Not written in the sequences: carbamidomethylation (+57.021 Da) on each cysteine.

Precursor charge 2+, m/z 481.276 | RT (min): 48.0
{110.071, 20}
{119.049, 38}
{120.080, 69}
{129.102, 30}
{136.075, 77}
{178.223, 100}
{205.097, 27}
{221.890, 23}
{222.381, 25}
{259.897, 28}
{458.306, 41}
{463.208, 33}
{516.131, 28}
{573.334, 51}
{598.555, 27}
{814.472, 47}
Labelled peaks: 120.080: Imm-F | 205.097: b2 | 458.306: y4 | 573.334: y5 | 814.472: y8
Putative peptide: FGALDALVR
Match confidence: very strong
Mods: none; Elemental formula: C44H72N12O12; Calculated monoisotopic mass: 960.5393 Da; Intensity explained: 35%; Bonds covered: 4 of 8; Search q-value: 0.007; From protein: DNA ligase B (ligB, A0QUP1); Observed mass: 960.537 Da

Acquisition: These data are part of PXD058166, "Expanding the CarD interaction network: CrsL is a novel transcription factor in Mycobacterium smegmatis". The sample was taken from Mycolicibacterium smegmatis. Sample details: material: cells; genotype: CarD-FLAG; treatment: anhydrotetracycline induction; dose: 1 ng/mL anhydrotetracycline; time: stationary phase (24 h); medium: Middlebrook 7H9 with 0.2% glycerol and 0.05% Tween 80; extract: anti-FLAG immunoprecipitation eluate. The digesting enzyme was trypsin. Data were collected with HCD fragmentation on Orbitrap Fusion Lumos.